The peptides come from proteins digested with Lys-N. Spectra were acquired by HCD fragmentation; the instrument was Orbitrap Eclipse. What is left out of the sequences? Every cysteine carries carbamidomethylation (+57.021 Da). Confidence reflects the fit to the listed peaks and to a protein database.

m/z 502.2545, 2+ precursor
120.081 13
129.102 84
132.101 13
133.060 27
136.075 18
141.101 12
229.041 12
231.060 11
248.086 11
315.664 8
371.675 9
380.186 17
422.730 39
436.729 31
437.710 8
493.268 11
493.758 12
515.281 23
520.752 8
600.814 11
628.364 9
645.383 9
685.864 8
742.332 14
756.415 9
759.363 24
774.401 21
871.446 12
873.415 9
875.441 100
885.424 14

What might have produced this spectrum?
{"KIGTDIQDN": 0.99}

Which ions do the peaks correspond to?
- 133.060: y(1)
- 515.281: b(5)
- 871.446: b(8)
- 248.086: y(2)
- 231.060: y(2)-NH3
- 756.415: b(7)
- 628.364: b(6)

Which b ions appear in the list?
b5, b6, b7 and b8.